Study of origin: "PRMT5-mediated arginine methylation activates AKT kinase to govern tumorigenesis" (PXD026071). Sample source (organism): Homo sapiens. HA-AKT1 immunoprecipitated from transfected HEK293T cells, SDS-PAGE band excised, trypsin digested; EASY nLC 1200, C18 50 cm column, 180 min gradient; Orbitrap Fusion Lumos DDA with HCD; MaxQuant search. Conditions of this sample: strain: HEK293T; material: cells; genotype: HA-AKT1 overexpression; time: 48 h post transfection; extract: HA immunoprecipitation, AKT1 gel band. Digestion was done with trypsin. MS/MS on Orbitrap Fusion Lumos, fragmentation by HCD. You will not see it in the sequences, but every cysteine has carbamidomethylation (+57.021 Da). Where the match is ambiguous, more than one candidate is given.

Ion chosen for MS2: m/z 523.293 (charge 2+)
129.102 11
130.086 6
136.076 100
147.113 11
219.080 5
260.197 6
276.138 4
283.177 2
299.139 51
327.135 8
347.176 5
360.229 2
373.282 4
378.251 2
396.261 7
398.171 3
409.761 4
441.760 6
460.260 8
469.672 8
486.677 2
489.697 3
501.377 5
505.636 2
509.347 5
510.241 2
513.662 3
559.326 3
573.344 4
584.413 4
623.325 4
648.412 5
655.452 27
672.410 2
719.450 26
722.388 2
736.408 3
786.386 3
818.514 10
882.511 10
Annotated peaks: {"147.113": "y(1) +K", "260.197": "y(2) +L", "373.282": "y(3) +I", "501.377": "y(4) +K", "648.412": "y(5) +M(ox)", "719.450": "y(6) +A", "360.229": "y(6) 2+", "882.511": "y(7) +Y", "441.760": "y(7) 2+", "327.135": "b(2) +YY", "398.171": "b(3) +A", "786.386": "b(6) +M(ox)KI", "129.102": "y(1)-H2O", "130.086": "y(1)-NH3", "584.413": "y(5)-CH4SO", "655.452": "y(6)-CH4SO", "818.514": "y(7)-CH4SO", "409.761": "y(7)-CH4SO 2+", "722.388": "b(6)-CH4SO", "299.139": "a(2)", "219.080": "internal-AM(ox)", "276.138": "internal-M(ox)K", "347.176": "internal-AM(ox)K", "460.260": "internal-AM(ox)KI", "510.241": "internal-YAM(ox)K", "136.076": "immonium Y"}
Call: YYAM(ox)KILK
Assignment confidence: near certain
Also possible: none in contention
Calculated monoisotopic mass: 1044.5678 Da
Explained intensity: 86%
Bond coverage: 7 of 7
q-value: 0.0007